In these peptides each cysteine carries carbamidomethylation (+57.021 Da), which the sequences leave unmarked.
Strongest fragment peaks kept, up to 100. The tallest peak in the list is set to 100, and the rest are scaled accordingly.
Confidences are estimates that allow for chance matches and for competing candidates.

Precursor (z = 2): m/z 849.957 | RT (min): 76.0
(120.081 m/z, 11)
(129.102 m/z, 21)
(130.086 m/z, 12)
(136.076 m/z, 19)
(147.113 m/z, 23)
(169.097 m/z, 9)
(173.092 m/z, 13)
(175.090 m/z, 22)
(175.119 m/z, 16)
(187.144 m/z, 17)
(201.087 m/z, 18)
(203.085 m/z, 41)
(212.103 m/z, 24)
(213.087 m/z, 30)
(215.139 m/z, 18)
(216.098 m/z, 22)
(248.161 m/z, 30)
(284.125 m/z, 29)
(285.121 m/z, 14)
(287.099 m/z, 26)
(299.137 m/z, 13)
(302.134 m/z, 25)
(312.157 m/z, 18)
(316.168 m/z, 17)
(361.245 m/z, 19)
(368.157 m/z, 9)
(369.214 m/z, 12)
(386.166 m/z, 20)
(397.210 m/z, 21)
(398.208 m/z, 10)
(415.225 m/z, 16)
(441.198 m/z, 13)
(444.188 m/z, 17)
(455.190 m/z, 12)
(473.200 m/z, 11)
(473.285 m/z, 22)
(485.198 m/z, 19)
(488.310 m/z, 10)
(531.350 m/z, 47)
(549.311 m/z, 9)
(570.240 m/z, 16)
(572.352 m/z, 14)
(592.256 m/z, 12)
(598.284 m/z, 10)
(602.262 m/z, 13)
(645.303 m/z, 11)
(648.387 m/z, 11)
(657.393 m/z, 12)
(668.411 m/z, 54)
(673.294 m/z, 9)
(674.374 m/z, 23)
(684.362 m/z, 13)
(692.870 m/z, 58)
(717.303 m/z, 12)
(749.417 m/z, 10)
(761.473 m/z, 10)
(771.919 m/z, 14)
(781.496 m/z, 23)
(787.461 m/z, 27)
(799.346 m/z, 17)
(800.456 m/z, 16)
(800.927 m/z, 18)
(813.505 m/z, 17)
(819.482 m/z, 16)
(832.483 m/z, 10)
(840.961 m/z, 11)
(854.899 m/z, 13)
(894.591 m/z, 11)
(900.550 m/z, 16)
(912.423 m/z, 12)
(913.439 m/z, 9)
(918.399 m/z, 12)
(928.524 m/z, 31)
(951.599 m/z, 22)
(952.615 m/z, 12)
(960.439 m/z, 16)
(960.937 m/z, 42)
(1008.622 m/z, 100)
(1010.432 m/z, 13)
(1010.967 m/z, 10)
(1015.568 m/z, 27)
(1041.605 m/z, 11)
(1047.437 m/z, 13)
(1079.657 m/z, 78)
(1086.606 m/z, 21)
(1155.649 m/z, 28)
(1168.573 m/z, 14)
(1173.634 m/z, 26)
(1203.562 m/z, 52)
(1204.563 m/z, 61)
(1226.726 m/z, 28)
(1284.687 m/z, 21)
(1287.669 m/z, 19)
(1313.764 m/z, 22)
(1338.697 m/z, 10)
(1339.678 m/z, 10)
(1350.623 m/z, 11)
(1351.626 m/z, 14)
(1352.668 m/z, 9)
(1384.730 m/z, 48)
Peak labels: 147.113 y1, 248.161 y2, 361.245 y3, 531.350 y5, 668.411 y6, 781.496 y7, 951.599 y9, 1008.622 y10, 1079.657 y11, 1226.726 y12, 1313.764 y13, 771.919 y16^2, 386.166 b5, 473.200 b6, 1168.573 b13, 130.086 y1-17, 368.157 b5-18, 455.190 b6-18, 602.262 b7-18, 673.294 b8-18, 129.102 a2, 840.961 p-18^2, 287.099 int GGGD, 120.081 immonium F
Candidate peptides:
  VGGGDSFAGGLIHGLLTK	probable
Modifications: none | Formula: C76H123N21O23 | Calculated monoisotopic mass: 1697.9101 Da | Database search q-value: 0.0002 | Protein: 2-dehydro-3-deoxygluconokinase (PBR_1316, D8DWR0) | Residues: 277-294 | Species: Segatella baroniae | Precursor neutral mass: 1697.899 Da | Residues whose order the peaks leave open: V1-G2, G3-D5, G10-L11, G14-L15

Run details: The sample material stems from Segatella baroniae B14. Sample details: strain: B14; material: cells; medium: M2-B. The peptides come from proteins digested with trypsin. Mass spectrometer: Q Exactive HF. Fragmentation method: HCD.